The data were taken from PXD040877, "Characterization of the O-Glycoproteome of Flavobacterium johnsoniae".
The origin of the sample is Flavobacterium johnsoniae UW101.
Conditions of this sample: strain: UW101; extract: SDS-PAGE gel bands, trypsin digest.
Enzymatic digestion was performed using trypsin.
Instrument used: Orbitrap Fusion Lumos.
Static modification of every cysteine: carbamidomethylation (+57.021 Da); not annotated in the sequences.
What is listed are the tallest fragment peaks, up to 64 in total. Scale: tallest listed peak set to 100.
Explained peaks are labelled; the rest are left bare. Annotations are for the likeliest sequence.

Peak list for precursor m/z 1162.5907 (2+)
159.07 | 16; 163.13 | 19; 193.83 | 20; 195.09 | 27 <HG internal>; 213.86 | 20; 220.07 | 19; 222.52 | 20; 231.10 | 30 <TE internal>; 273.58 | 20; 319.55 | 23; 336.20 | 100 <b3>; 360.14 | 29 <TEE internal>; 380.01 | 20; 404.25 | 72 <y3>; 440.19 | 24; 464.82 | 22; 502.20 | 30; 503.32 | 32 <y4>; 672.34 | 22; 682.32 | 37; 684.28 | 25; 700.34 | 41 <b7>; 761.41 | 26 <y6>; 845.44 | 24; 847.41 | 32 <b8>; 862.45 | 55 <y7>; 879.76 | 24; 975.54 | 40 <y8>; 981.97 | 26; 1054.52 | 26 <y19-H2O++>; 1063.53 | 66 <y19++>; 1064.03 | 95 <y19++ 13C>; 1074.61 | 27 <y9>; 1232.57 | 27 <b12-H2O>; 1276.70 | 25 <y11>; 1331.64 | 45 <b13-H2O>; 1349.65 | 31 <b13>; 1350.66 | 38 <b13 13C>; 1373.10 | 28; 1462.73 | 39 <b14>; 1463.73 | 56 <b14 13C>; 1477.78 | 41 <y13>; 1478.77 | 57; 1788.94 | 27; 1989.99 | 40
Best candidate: VVHGGSYFSNTTVITEEVKEK (confidence 0.99)
Molecular formula: C103H162N26O35; Backbone bonds with an ion: 11 of 20; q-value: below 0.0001; Source protein: Acetate kinase (ackA, A5FE24); Species: Flavobacterium johnsoniae; Order not shown by the fragments: G4-Y7, S9-N10, K19-K21